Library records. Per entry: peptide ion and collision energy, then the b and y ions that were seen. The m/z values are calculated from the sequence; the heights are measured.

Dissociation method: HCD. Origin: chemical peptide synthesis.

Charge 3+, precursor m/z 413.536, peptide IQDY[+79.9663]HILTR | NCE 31
175.119	35	y1
242.150	6	b2
276.167	40	y2
320.200	35	y5^2
357.177	1	b3
389.251	100	y3
441.715	35	y6^2
482.220	1	b7^2
499.229	41	y7^2
502.335	76	y4
639.394	25	y5
737.265	4	b5
882.423	9	y6
997.450	6	y7

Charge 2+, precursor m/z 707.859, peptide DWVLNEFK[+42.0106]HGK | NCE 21
147.113	4	y1
204.134	21	y2
302.114	98	b2
341.193	27	y3
401.182	96	b3
451.230	2	y7^2
507.772	28	y8^2
511.299	11	y4
514.266	21	b4
557.306	85	y9^2
628.309	5	b5
650.346	56	y10^2
658.367	30	y5
757.352	11	b6
787.410	25	y6
901.453	80	y7
904.420	2	b7
1014.537	100	y8
1074.526	7	b8
1113.605	33	y9
1211.584	15	b9
1268.606	5	b10

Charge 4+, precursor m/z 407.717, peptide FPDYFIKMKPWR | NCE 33
175.119	26	y1
229.629	15	y3^2
245.128	5	b2
359.197	4	y5^2
361.198	11	y2
369.216	3	y8^3
423.244	27	y6^2
458.251	100	y3
461.913	3	y10^3
479.786	18	y7^2
494.264	19	y11^3
523.219	16	b4
553.321	31	y8^2
586.346	39	y4
634.852	29	y9^2
692.366	45	y10^2
717.386	76	y5
845.481	40	y6
958.565	14	y7
1105.634	5	y8

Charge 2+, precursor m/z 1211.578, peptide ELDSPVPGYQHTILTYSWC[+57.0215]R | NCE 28
358.161	3	b3
445.193	5	b4
521.229	3	y3
542.246	4	b5
608.261	12	y4
641.314	16	b6
771.324	4	y5
872.372	11	y6
891.425	100	y14^2
958.452	4	b9
985.456	16	y7
989.486	18	y16^2
1033.002	49	y17^2
1090.515	10	y18^2
1147.057	3	y19^2
1336.647	5	y10
1464.705	4	y11
1781.843	12	y14

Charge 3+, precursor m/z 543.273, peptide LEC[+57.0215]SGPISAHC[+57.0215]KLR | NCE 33
175.119	14	y1
243.134	34	b2
288.203	5	y2
357.197	6	y5^2
392.716	2	y6^2
403.165	5	b3
416.298	6	y3
436.232	22	y7^2
492.774	5	y8^2
541.300	40	y9^2
569.811	62	y10^2
576.329	17	y4
613.327	71	y11^2
693.342	100	y12^2
713.388	25	y5
757.864	29	y13^2
784.425	18	y6
871.457	47	y7
984.541	8	y8
1081.594	11	y9
1138.615	8	y10
1225.647	3	y11

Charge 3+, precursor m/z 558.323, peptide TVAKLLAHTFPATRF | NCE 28
166.086	14	y1
201.123	39	b2
272.160	6	b3
296.166	15	y5^2
322.187	2	y2
369.700	3	y6^2
417.763	24	b8^2
423.235	2	y3
468.287	36	b9^2
488.754	8	y8^2
494.272	5	y4
513.340	3	b5
524.272	5	y9^2
541.821	15	b10^2
580.814	8	y10^2
591.325	100	y5
625.866	1	b12^2
626.424	2	b6
637.356	21	y11^2
697.461	9	b7
701.404	14	y12^2
736.922	90	y13^2
738.393	34	y6
786.456	1	y14^2
834.520	5	b8
839.441	25	y7
935.567	1	b9
976.500	4	y8
1047.537	3	y9
1160.621	1	y10

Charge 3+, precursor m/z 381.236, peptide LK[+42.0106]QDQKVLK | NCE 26
147.113	43	y1
244.184	4	y4^2
260.197	30	y2
284.197	54	b2
308.213	17	y5^2
359.265	20	y3
365.727	5	y6^2
392.222	5	b6^2
412.255	11	b3
429.756	15	y7^2
441.756	7	b7^2
487.360	13	y4
514.809	100	y8^2
527.282	20	b4
615.419	6	y5
655.341	5	b5
730.446	17	y6
783.436	6	b6
858.504	8	y7
882.504	14	b7

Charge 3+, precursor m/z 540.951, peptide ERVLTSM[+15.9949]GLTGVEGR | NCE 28
175.119	2	y1
232.140	8	y2
286.151	2	b2
309.664	9	y6^2
361.183	11	y3
385.219	2	b3
417.213	3	b7^2
445.724	12	b8^2
460.251	10	y4
468.234	2	y9^2
498.303	9	b4
502.266	3	b9^2
517.273	53	y5
552.790	11	b10^2
599.351	9	b5
618.321	100	y6
686.383	9	b6
731.405	4	y7
788.426	16	y8
833.419	7	b7
890.440	42	b8
1003.524	7	b9

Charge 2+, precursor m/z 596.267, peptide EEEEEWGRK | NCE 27
147.113	18	y1
259.092	82	b2
360.235	64	y3
388.135	27	b3
402.704	18	y6^2
467.225	82	y7^2
517.178	9	b4
531.746	45	y8^2
546.315	100	y4
646.220	9	b5
675.357	73	y5
804.400	64	y6
933.442	73	y7
1045.422	18	b8

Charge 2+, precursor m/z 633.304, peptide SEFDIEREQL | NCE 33
132.102	6	y1
217.082	98	b2
260.160	2	y2
364.150	7	b3
479.177	14	b4
545.304	29	y4
592.261	2	b5
674.347	71	y5
787.431	75	y6
877.405	6	b7
902.458	92	y7
1006.448	9	b8
1049.526	100	y8
1134.506	5	b9
1178.569	1	y9